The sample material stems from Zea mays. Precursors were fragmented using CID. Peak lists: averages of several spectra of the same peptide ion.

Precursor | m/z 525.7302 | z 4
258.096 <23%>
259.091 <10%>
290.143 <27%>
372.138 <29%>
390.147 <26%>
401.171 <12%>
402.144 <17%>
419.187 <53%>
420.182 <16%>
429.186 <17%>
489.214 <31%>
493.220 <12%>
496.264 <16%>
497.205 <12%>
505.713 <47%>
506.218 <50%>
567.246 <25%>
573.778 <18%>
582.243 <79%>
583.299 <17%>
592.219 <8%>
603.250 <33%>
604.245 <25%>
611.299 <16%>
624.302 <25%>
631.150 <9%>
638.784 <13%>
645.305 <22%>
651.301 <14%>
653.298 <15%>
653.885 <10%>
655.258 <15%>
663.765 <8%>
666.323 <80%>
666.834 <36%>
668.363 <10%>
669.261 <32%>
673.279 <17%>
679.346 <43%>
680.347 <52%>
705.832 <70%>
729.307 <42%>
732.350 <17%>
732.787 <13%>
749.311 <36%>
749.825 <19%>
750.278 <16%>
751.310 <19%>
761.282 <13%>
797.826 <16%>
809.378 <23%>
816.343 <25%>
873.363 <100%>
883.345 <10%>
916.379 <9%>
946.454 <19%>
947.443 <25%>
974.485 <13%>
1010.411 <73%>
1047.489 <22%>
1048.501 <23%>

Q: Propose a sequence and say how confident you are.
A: HHDVNNEMLHGSFYEDR
Est. probability: 99%

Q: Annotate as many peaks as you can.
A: 290.143 is y2 | 372.138 is b3-H2O | 390.147 is b3 | 401.171 is y3-H2O | 419.187 is y3 | 429.186 is int HGSF | 489.214 is b4 | 497.205 is y8-NH3^2+ | 505.713 is y8^2+ | 506.218 is y8^2+ 13C | 582.243 is y4 | 603.250 is b5 | 604.245 is b15^3+ | 729.307 is y5 | 749.311 is y12^2+ | 749.825 is y12^2+ 13C | 751.310 is b13-NH3^2+ | 797.826 is y13-NH3^2+ | 816.343 is y6 | 873.363 is y7 | 1010.411 is y8